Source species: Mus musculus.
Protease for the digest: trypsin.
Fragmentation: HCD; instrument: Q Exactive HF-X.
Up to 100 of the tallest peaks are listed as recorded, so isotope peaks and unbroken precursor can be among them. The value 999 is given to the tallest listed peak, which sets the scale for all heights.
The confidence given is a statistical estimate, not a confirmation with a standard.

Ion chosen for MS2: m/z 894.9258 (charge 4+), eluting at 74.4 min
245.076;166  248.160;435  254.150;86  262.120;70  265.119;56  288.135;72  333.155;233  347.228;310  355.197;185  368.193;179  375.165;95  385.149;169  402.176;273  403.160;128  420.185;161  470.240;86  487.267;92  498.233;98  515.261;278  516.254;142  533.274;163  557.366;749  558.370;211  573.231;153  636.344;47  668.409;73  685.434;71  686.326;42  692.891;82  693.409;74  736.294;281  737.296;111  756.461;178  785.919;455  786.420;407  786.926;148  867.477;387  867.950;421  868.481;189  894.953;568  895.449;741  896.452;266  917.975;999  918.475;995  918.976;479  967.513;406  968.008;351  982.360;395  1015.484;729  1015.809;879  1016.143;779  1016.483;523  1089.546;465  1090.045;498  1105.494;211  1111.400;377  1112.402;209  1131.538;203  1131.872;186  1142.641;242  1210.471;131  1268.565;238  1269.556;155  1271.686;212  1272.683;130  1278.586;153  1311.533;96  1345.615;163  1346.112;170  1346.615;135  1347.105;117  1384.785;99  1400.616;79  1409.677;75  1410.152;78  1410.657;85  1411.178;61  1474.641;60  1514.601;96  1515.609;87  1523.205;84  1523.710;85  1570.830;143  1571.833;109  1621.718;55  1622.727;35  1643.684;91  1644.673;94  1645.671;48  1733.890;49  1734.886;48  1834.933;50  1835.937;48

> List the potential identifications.
ANFSLPEKCDYMDEVTYGELEKEEAQPIVTK - firm

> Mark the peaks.
internal-DE at 245.076, y2 at 248.160, internal-NF at 262.120, internal-TY at 265.119, b3 at 333.155, y3 at 347.228, internal-PEK at 355.197, b4-H2O at 402.176, b4-NH3 at 403.160, b4 at 420.185, b5-H2O at 515.261, b5-NH3 at 516.254, b5 at 533.274, y5 at 557.366, y5 iso1 at 558.370, internal-PEKCD at 573.231, y11++ at 636.344, y6-NH3 at 668.409, y6 at 685.434, y12++ at 692.891, internal-PEKCDY at 736.294, internal-PEKCDY iso1 at 737.296, y7 at 756.461, y14++ at 785.919, y14++ iso1 at 786.420, y14++ iso2 at 786.926, y8-H2O at 867.477, y8-H2O iso1 at 868.481, y16++ at 917.975, y16++ iso1 at 918.475, y16++ iso2 at 918.976, y17++ at 967.513, y17++ iso1 at 968.008, y26+++ at 1015.484, y19++ at 1089.546, y19++ iso1 at 1090.045, b10 at 1105.494, y10 at 1142.641, b11 at 1268.565, y11 at 1271.686, y11 iso1 at 1272.683, y23++ at 1345.615, y23++ iso1 at 1346.112, y23++ iso2 at 1346.615, y23++ iso3 at 1347.105, y12 at 1384.785, y24++ at 1409.677, b13 at 1514.601, b13 iso1 at 1515.609, y14 at 1570.830, y14 iso1 at 1571.833, b14 at 1643.684, b14 iso1 at 1644.673, b14 iso2 at 1645.671, y15 at 1733.890, y15 iso1 at 1734.886, y16 at 1834.933, y16 iso1 at 1835.937

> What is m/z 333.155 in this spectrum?
The annotation at m/z 333.155 is b3, which stands for the first 3 residues (ANF), charge 1+.

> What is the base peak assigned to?
m/z 917.975 is due to y16++, that is, the last 16 residues (TYGELEKEEAQPIVTK), charge 2+.

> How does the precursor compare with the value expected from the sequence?
Theoretical m/z 894.9245; mass error +1.5 ppm.

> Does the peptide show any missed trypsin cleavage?
Uncut after K8 and K22; total 2.